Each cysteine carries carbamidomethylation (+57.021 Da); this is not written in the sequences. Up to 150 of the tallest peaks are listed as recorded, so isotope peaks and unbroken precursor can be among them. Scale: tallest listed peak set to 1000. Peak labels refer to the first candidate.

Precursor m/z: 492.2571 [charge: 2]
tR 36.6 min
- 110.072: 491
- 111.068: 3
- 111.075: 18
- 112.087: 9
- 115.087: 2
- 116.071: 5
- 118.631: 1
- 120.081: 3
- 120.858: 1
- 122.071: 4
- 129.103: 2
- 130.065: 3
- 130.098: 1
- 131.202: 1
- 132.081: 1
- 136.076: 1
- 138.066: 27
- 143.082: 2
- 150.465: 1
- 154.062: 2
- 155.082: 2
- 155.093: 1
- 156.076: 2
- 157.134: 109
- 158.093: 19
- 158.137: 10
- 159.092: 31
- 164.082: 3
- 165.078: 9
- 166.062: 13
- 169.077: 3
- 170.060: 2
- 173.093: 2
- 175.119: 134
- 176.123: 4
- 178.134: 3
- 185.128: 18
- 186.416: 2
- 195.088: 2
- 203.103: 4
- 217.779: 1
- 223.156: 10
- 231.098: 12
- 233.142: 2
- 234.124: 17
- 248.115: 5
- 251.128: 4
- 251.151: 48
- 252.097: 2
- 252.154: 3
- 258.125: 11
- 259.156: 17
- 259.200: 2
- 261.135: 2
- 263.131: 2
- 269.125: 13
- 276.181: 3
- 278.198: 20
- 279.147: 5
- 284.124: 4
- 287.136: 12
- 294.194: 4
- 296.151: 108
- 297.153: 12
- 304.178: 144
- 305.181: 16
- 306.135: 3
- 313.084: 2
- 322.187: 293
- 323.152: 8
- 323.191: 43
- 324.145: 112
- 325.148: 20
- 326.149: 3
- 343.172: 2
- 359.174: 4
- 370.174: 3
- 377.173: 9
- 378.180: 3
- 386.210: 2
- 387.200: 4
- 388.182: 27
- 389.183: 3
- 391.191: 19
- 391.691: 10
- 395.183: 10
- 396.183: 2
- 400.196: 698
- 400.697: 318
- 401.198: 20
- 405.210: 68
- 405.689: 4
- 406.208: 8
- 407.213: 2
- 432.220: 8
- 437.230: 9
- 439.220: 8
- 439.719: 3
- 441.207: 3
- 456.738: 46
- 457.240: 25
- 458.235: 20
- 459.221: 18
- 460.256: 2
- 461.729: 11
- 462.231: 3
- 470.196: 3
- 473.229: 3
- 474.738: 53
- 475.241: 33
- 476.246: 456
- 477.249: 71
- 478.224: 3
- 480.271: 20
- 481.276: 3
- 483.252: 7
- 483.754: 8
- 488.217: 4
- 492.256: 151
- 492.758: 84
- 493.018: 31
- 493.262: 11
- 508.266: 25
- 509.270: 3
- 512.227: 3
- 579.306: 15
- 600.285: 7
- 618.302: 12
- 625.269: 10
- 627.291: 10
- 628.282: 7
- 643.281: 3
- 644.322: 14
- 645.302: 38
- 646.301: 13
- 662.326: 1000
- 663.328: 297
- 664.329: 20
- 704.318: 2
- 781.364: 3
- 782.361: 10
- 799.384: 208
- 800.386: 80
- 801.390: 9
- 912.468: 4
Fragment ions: y1 +R at 175.12 | y3 +TE at 405.21 | y4 +A at 476.25 | y5 +W at 662.33 | y6 +H at 799.38 | y6^2+ at 400.20 | y7 +L at 912.47 | y7^2+ at 456.74 | b2 +AL at 185.13 | b3 +H at 322.19 | b4 +W at 508.27 | b5 +A at 579.31 | y1-NH3 at 158.09 | y2-NH3 at 287.14 | y3-H2O at 387.20 | y3-NH3 at 388.18 | y4-H2O at 458.24 | y4-NH3 at 459.22 | y5-NH3 at 645.30 | y5-NH3^2+ at 323.15 | y6-NH3 at 782.36 | y6-H2O^2+ at 391.19 | b3-H2O at 304.18 | a2 at 157.13 | a3 at 294.19 | a4 at 480.27 | precursor-H2O^2+ at 483.25 | precursor^2+ at 492.26 | int. AT-H2O at 155.08 | int. AT at 173.09 | int. TE-CO at 203.10 | int. LH-CO at 223.16 | int. TE at 231.10 | int. LH at 251.15 | int. WA at 258.13 | int. HW-CO at 296.15 | int. HW at 324.15 | int. WAT at 359.17 | int. HWA at 395.18 | int. LHW at 437.23 | int. WATE at 488.22 | Imm-H at 110.07 | Imm-R-NH3 at 112.09 | Imm-W at 159.09 | Imm-H isotope at 111.08 | a2 isotope at 158.14 | y1 isotope at 176.12 | int. LH isotope at 252.15 | int. HW-CO isotope at 297.15 | b3-H2O isotope at 305.18 | b3 isotope at 323.19 | int. HW isotope at 325.15 | int. HW 2nd isotope at 326.15 | y3-NH3 isotope at 389.18 | y6-H2O^2+ isotope at 391.69 | int. HWA isotope at 396.18 | y6^2+ isotope at 400.70 | y6^2+ 2nd isotope at 401.20 | y7^2+ isotope at 457.24 | y4 isotope at 477.25 | a4 isotope at 481.28 | precursor-H2O^2+ isotope at 483.75 | precursor^2+ isotope at 492.76 | precursor^2+ 2nd isotope at 493.26 | b4 isotope at 509.27 | y5-NH3 isotope at 646.30 | y5 isotope at 663.33 | y5 2nd isotope at 664.33 | y6 isotope at 800.39 | y6 2nd isotope at 801.39
Potential peptides:
1. ALHWATER: 0.99
Calculated monoisotopic mass: 982.4985 Da
Explained intensity: 92%
Source protein: GA-binding protein subunit beta-2 (GABPB2, Q8TAK5)
Position in protein: 107-114
Taxon: Homo sapiens

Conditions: Source species: Homo sapiens. Fragment ions were generated by HCD.